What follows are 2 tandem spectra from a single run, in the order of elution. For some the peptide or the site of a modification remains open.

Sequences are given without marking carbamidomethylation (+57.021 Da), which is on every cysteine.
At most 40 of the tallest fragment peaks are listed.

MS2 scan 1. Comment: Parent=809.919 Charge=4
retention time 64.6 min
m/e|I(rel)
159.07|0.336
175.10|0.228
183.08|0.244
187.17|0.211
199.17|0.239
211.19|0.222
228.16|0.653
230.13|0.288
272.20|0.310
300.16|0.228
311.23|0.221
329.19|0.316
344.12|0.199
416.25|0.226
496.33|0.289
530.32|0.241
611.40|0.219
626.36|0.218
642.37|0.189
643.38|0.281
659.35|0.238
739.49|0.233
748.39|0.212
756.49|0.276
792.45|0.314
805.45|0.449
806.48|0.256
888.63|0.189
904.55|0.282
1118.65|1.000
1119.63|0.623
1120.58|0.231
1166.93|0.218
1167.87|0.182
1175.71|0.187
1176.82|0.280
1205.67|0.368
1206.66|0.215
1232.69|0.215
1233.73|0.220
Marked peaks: 496.33 y4 | 611.40 y5 | 748.39 y6 | 805.45 y7 | 904.55 y8 | 1118.65 y10 | 1205.67 y11 | 228.16 b2 | 329.19 b3 | 643.38 b5 | 756.49 b6 | 230.13 y2-H2O | 1175.71 y22-H2O^2 | 211.19 b2-NH3 | 311.23 b3-H2O | 626.36 b5-NH3 | 739.49 b6-NH3 | 159.07 immonium W | 806.48 y7 M+1 | 1119.63 y10 M+1 | 1206.66 y11 M+1
Leading candidate: INTQWLLTSGTTEANAW[Oxidation]KSTLVGHDTFTK
Assignment confidence: 0.15
Not ruled out: INTQW[Oxidation]LLTSGTTEANAWKSTLVGHDTFTK, 0.15
Observed mass: 3235.647 Da

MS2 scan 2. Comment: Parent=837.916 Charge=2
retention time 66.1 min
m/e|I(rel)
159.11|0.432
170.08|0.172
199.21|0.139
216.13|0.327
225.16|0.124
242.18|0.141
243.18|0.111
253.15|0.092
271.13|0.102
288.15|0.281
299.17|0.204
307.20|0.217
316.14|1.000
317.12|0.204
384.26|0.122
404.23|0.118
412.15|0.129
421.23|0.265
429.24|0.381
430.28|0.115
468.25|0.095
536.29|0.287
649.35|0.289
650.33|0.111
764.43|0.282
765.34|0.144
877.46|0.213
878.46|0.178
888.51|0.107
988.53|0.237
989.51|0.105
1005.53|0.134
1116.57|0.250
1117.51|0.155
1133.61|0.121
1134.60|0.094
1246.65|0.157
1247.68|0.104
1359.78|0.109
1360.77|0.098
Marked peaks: 307.20 y2 | 421.23 y3 | 536.29 y4 | 649.35 y5 | 764.43 y6 | 877.46 y7 | 1005.53 y8 | 1133.61 y9 | 1246.65 y10 | 1359.78 y11 | 316.14 b2 | 429.24 b3 | 404.23 y3-NH3 | 988.53 y8-NH3 | 1116.57 y9-NH3 | 299.17 b2-NH3 | 288.15 a2 | 430.28 b3 M+1 | 650.33 y5 M+1 | 765.34 y6 M+1 | 989.51 y8-NH3 M+1 | 1117.51 y9-NH3 M+1 | 1134.60 y9 M+1 | 1247.68 y10 M+1 | 1360.77 y11 M+1
Leading candidate: WELLQQLDLN[Deamidated]NCK
Assignment confidence: 0.95
Not ruled out: none close
Matched intensity: 69%; Backbone bonds with an ion: 10 of 12; Observed mass: 1673.817 Da

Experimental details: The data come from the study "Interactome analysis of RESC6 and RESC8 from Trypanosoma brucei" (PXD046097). Species sampled: Trypanosoma brucei. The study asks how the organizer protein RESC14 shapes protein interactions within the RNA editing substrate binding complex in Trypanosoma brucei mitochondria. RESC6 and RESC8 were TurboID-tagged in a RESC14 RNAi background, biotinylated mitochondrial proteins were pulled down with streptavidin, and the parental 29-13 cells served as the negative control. Experimental condition: strain: procyclic form 29-13; material: mitochondrial extract; extract: streptavidin pulldown of biotinylated proteins; genotype: RESC8-TurboID, RESC14 RNAi. Digest: trypsin. Peptides were fragmented with HCD and the spectra were recorded on Orbitrap Fusion Lumos. Fragments were measured at unit resolution, so match them within 0.5 m/z.